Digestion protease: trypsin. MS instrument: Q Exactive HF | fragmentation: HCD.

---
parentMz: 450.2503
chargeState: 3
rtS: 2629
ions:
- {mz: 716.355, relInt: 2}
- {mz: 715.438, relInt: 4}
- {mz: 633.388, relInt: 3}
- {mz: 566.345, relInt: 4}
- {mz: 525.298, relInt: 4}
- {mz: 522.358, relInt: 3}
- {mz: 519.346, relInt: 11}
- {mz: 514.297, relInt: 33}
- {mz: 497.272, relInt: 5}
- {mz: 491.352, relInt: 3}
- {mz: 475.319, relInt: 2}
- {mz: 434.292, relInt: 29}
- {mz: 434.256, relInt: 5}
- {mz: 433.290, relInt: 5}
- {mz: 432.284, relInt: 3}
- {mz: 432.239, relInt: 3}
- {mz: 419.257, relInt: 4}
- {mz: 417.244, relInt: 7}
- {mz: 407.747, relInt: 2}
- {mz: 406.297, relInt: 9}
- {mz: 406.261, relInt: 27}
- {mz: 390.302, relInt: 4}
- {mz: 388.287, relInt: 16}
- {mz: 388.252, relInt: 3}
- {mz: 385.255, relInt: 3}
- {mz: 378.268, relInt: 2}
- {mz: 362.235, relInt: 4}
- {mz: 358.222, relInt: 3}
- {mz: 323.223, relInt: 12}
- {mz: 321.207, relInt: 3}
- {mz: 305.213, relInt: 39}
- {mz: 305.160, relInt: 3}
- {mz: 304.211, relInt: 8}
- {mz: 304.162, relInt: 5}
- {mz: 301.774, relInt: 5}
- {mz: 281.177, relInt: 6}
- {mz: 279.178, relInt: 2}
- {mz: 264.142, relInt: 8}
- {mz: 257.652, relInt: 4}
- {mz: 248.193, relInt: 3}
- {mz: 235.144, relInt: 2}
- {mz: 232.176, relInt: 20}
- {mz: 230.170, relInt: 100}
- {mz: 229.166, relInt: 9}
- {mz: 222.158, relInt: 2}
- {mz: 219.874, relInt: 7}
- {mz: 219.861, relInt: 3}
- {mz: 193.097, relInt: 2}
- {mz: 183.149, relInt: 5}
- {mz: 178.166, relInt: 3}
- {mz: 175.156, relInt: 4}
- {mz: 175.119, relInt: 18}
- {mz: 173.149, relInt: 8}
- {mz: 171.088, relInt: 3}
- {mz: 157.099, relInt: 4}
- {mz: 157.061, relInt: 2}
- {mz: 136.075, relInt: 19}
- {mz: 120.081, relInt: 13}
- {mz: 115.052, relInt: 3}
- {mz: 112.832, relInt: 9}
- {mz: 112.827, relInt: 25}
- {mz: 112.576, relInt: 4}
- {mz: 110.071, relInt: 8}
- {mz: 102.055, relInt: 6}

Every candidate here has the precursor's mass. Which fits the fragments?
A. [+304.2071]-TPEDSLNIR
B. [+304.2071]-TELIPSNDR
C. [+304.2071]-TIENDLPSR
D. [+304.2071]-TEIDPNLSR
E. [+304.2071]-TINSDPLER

It is E, [+304.2071]-TINSDPLER. b and y ions matched: 2 for A, 2 for B, 3 for C, 2 for D and 9 for E.

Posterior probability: 99%
Assigned peaks: 175.119 y_1 | 304.162 y_2 | 417.244 y_3 | 514.297 y_4 | 257.652 y_4^2 | 716.355 y_6 | 406.261 b_1 | 519.346 b_2 | 633.388 b_3 | 497.272 y_4-NH3 | 378.268 a_1 | 491.352 a_2 | 102.055 E immonium | 305.213 intact tag